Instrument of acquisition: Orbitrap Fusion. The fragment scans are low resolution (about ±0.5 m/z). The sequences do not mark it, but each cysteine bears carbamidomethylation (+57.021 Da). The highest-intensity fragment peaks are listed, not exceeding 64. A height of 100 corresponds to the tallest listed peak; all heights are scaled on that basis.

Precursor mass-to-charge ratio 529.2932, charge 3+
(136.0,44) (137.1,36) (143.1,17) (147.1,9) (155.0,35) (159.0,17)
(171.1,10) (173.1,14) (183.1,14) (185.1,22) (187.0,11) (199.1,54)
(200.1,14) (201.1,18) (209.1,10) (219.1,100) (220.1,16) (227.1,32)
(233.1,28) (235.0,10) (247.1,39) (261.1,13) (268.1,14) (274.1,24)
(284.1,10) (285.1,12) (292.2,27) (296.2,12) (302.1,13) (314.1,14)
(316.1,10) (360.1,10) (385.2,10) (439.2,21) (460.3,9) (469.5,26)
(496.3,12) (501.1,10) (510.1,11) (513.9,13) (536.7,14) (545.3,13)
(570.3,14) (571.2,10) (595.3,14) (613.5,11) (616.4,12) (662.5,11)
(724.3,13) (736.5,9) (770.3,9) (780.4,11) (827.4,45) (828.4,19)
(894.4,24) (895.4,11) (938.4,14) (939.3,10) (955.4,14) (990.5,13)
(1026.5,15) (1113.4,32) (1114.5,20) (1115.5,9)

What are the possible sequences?
  FVLLSAQGSLMFHK[Label:13C(6)15N(2)] - very high

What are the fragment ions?
219.1 a2; 827.4 y7; 247.1 b2; 155.0 y1; 1113.4 y10; 292.2 y2; 274.1 y2-H2O; 439.2 y3; 1114.5 y10 M+1; 828.4 y7 M+1; 1026.5 y9; 955.4 y8; 938.4 y8-NH3; 570.3 y4; 513.9 y9 2+; 939.3 y8-NH3 M+1; 360.1 b3; 770.3 y6

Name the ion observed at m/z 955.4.
The ion observed at m/z 955.4 is y8. It represents the last 8 residues (QGSLMFHK), charge 1+.

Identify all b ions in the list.
b2 and b3.

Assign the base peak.
m/z 219.1 corresponds to a2, i.e. the first 2 residues (FV), charge 1+, minus CO.

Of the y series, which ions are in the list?
y1, y2, y3, y4, y6, y7, y8, y9 and y10.